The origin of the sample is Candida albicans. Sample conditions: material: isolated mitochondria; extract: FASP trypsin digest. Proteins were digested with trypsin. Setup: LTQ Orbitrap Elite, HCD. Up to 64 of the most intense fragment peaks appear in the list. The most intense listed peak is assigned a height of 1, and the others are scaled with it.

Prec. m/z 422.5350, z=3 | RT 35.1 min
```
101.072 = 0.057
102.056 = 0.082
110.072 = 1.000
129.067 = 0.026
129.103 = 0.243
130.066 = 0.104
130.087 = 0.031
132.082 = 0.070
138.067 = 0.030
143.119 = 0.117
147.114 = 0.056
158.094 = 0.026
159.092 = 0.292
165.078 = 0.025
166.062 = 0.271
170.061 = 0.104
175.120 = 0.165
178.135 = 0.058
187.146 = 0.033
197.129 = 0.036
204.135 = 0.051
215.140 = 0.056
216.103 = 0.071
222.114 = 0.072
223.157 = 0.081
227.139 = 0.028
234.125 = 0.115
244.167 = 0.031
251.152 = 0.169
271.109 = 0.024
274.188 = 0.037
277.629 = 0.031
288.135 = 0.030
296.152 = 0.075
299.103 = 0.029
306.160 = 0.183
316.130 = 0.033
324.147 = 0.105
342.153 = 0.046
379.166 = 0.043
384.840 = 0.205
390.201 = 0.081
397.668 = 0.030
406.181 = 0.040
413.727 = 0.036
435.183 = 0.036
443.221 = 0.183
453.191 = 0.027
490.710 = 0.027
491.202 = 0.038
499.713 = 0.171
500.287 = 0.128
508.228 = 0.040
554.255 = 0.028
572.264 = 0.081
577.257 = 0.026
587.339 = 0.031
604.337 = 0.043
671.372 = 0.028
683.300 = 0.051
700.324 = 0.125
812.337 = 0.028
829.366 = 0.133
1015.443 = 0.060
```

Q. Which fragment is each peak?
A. y(1) at 175.120 | y(2) at 306.160 | y(3) at 443.221 | y(3)^2 at 222.114 | y(4) at 572.264 | y(5) at 700.324 | y(6) at 829.366 | y(7) at 1015.443 | y(7)^2 at 508.228 | y(8)^3 at 384.840 | b(2) at 251.152 | y(1)-17 at 158.094 | y(4)-18 at 554.255 | y(4)-18^2 at 277.629 | y(5)-17 at 683.300 | y(5)-17^2 at 342.153 | y(6)-17 at 812.337 | y(6)-18^2 at 406.181 | y(7)-17^2 at 499.713 | a(2) at 223.157 | internal-WE-28 at 288.135 | internal-HW-28 at 296.152 | internal-WE at 316.130 | internal-HW at 324.147 | internal-HWE-18 at 435.183 | internal-HWE at 453.191 | immonium Q at 101.072 | immonium E at 102.056 | immonium H at 110.072 | immonium W at 159.092

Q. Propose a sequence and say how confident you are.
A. IHWEQEHMR
Reliability: 99%